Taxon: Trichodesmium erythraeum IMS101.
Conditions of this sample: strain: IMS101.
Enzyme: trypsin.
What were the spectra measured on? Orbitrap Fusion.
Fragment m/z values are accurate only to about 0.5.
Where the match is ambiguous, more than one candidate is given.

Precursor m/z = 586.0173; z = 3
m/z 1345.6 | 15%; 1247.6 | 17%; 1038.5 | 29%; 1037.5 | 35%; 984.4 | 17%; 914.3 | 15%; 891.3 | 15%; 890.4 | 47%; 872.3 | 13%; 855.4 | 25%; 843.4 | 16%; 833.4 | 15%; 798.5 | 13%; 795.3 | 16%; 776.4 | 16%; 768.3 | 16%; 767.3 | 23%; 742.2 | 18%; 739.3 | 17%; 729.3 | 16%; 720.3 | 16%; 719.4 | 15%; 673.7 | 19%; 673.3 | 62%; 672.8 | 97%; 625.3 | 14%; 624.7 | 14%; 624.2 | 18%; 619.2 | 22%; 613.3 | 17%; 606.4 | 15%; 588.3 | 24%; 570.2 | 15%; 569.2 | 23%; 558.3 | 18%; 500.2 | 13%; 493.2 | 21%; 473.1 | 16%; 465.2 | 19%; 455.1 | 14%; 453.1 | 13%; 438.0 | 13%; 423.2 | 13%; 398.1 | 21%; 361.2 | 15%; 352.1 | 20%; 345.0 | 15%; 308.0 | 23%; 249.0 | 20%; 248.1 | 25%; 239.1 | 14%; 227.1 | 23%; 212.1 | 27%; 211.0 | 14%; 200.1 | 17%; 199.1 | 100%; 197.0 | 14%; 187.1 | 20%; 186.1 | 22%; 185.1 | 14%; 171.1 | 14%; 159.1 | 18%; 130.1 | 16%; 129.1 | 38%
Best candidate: LIGKPPIFGGSTGGLLTK
Probability correct: 0.99
Modifications: none; Formula: C82H138N20O22; Calculated monoisotopic mass: 1755.0295 Da; Error: +0.3 ppm; Share of listed intensity explained: 40%; Bond coverage: 12 of 17; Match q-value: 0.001; From protein: Photosystem I reaction center subunit II (Tery_3791, Q10Y37); Neutral mass: 1755.030 Da; Termini: one end was not made by the enzyme; Order not shown by the fragments: G3-K4, S11-T12, G14-L15, T17-K18
Fragment annotation:
- a2, 199.1
- y14²⁺, 672.8
- y10, 890.4
- y1-H2O, 129.1
- y11, 1037.5
- y11 13C, 1038.5
- y2, 248.1
- y6, 588.3
- b2, 227.1
- y13²⁺, 624.2
- y13, 1247.6
- b13²⁺, 613.3
- y8, 776.4
- b7, 719.4
- b6, 606.4
- y10 13C, 891.3
- y9, 833.4
- y3, 361.2